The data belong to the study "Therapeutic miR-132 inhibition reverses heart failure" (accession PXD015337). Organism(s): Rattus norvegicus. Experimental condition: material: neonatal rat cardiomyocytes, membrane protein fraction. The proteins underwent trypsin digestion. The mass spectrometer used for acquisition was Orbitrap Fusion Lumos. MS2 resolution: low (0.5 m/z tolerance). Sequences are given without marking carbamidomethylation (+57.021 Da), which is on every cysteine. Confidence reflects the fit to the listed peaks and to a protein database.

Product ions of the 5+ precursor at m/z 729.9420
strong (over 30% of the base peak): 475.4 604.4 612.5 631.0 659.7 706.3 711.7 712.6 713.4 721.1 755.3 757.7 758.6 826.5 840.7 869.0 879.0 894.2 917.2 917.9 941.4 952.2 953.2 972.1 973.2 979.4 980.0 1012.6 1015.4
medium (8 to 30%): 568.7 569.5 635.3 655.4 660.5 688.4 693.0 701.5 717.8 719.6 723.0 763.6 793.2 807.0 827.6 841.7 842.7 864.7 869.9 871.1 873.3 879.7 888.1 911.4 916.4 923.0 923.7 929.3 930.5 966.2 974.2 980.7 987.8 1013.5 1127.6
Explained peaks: y4 at 475.4, y5 +E at 604.4, y21^3+ at 840.7, y22^3+ +D at 879.0, y25^3+ +DAD at 979.4, b6 at 612.5, b8 +VD at 826.5, b10 +AD at 1012.6, b11 +D at 1127.6, b13^2+ +TF at 688.4, b8 isotope at 827.6, b10 isotope at 1013.5
Top candidate: RPGTSLVDADDTFHHQVRDDIFSSSEEEGKDR
Confidence: fairly high
Not ruled out: none found
Formula: C152H233N47O58; Calculated monoisotopic mass: 3644.6728 Da; Mass error: +0.2 ppm; Share of listed intensity explained: 19%; Bonds covered: 8 of 31; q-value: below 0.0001; Taxon: Rattus norvegicus; Measured neutral mass: 3644.674 Da